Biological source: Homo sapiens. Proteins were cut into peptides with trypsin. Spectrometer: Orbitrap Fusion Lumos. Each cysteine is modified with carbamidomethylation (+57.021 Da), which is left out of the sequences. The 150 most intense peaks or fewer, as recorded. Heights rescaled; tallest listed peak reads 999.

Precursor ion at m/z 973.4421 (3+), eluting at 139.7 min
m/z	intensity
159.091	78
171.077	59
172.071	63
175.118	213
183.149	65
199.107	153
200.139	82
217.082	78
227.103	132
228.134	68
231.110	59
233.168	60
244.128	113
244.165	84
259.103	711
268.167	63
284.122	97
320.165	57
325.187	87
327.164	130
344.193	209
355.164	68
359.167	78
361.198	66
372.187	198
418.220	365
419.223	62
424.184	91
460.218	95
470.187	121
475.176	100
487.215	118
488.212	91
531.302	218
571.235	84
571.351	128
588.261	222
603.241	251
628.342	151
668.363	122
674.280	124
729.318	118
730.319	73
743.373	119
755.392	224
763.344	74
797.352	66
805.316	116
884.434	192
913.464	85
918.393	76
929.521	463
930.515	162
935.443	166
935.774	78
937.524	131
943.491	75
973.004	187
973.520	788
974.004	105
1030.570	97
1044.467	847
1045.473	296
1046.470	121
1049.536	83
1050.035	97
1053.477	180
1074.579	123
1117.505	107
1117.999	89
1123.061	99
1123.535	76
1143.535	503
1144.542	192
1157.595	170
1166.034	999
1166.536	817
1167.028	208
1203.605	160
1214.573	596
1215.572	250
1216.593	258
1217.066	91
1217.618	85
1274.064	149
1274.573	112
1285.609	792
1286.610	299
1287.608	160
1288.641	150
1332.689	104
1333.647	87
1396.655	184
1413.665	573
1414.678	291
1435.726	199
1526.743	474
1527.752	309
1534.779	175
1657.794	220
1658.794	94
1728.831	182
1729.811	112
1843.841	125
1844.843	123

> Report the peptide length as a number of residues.
27 residues.

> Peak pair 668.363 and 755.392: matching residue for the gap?
A gap of 87.029 fits serine (S), residue mass 87.032.

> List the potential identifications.
SGNIDTPEGGFDAMLQAAVCESHIGWR, probability 99%

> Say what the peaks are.
1166.034 y21^2 | 1044.467 y8 | 1166.536 y21^2 iso1 | 1285.609 y11 | 259.103 b3 | 1214.573 y10 | 1413.665 y12 | 1143.535 y9 | 1526.743 y13 | 418.220 y3 | 1527.752 y13 iso1 | 1286.610 y11 iso1 | 1045.473 y8 iso1 | 1414.678 y12 iso1 | 603.241 int(PEGGFD) | 1215.572 y10 iso1 | 755.392 y6 | 588.261 b6 | 1657.794 y14 | 531.302 y4 | 175.118 y1 | 344.193 a4 | 1167.028 y21^2 iso2 | 372.187 b4 | 884.434 y7 | 1144.542 y9 iso1 | 1728.831 y15 | 1287.608 y11 iso2 | 199.107 int(TP) | 1274.064 y23^2 | 227.103 int(PE) | 1843.841 y16 | 1844.843 y16 iso1 | 668.363 y5 | 470.187 b5-17 | 1046.470 y8 iso2 | 487.215 b5 | 1274.573 y23^2 iso1 | 1117.505 y20^2 | 284.122 int(PEG) | 1658.794 y14 iso1 | 488.212 int(PEGGF) | 1117.999 y20^2 iso1 | 571.235 b6-17 | 200.139 int(NI-28) | 217.082 int(DT) | 159.091 immonium W | 355.164 b4-17 | 228.134 int(NI) | 361.198 y2 | 172.071 int(GN) | 419.223 y3 iso1 | 231.110 a3

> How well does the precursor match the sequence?
By calculation the m/z is 973.4447, which means an error of -2.7 ppm.

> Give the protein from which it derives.
Integrin beta-8 (ITGB8, P26012), residues 247 to 273.

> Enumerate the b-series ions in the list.
b3, b4, b5 and b6.

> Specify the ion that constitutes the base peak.
Identity of m/z 1166.034: y21^2 - the last 21 residues (PEGGFDAMLQAAVCESHIGWR), charge 2+.